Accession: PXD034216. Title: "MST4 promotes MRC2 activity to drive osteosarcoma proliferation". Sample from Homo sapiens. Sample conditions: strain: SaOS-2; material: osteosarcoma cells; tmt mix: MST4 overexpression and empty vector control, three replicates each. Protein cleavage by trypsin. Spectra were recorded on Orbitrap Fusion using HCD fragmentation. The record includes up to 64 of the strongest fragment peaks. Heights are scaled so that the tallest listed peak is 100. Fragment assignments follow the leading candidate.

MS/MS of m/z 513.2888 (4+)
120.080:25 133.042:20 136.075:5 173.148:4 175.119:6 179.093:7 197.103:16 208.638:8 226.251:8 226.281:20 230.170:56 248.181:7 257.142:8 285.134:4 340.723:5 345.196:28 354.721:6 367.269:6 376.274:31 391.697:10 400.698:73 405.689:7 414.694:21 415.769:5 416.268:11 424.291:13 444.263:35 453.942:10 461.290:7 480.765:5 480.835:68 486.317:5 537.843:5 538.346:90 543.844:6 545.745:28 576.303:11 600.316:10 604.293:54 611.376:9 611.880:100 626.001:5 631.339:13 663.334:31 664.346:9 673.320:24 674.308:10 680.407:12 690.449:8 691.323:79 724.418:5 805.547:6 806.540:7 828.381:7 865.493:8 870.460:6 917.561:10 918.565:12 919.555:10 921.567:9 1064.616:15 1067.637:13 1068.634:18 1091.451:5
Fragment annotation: 120.080 F immonium, 133.042 C(cam) immonium, 230.170 tag ion, 285.134 int(HF), 345.196 b1, 367.269 y2++, 376.274 y1, 405.689 b5-H2O++, 414.694 b5++, 416.268 a2, 424.291 y3++, 444.263 b2, 453.942 y7+++, 480.835 y4++, 538.346 y5++, 545.745 b7++, 576.303 a3, 604.293 b3, 611.880 y6++, 663.334 a4, 673.320 b4-H2O, 680.407 y7++, 691.323 b4, 828.381 b5
Candidates, best first:
  [TMT6plex]-DVC[Carbamidomethyl]SHFDLNK[TMT6plex]K[TMT6plex], 99%
Elemental formula: C82[13C]12H151N20[15N]3O25S | Share of listed intensity explained: 66% | Backbone bonds with an ion: 10 of 10 | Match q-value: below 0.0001 | Organism: Homo sapiens | Precursor neutral mass: 2049.126 Da | Order not fixed by the main ion series: none